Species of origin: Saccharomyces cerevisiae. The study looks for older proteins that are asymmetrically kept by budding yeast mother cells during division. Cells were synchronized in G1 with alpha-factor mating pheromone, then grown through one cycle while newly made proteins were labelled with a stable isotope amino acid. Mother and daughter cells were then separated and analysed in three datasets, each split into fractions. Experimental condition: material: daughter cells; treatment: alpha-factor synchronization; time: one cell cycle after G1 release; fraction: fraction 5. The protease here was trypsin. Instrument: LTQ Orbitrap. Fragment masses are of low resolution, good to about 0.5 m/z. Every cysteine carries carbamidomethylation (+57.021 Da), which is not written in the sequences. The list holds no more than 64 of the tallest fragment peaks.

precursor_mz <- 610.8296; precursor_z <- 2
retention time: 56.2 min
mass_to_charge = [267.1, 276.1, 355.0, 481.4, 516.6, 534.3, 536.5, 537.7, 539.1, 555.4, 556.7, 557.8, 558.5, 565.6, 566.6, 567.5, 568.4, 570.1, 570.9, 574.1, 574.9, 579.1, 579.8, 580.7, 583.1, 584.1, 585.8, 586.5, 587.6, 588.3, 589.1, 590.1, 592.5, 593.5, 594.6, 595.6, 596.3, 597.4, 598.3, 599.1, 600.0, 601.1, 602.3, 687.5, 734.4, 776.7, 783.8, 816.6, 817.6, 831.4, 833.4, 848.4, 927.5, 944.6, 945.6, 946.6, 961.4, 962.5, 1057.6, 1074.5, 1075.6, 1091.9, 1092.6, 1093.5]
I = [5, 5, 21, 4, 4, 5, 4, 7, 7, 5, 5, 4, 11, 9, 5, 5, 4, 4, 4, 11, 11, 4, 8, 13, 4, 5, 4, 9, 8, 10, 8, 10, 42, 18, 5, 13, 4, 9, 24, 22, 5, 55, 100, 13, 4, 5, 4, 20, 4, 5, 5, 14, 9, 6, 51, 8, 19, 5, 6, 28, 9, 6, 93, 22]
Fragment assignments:
m/z 558.5: y5
m/z 687.5: y6 +E
m/z 816.6: y7 +E
m/z 945.6: y8 +E
m/z 1092.6: y9 +F
m/z 276.1: b2 +KF
m/z 534.3: b4 +EE
m/z 734.4: b6 +EA
m/z 848.4: b7 +N
m/z 961.4: b8 +L
m/z 1074.5: b9 +L
m/z 927.5: y8-H2O
m/z 831.4: b7-NH3
m/z 944.6: b8-NH3
m/z 1057.6: b9-NH3
m/z 817.6: y7 M+1
m/z 946.6: y8 M+1
m/z 962.5: b8 M+1
m/z 1075.6: b9 M+1
m/z 1093.5: y9 M+1
Plausible peptides:
#1 KFEEEANLLK	near certain, 99%
Modifications: none; Calculated monoisotopic mass: 1219.6449 Da; Precursor error: -0.2 ppm; Protein match: DnaJ-like protein 1 (DJP1, P40564); Neutral mass: 1219.645 Da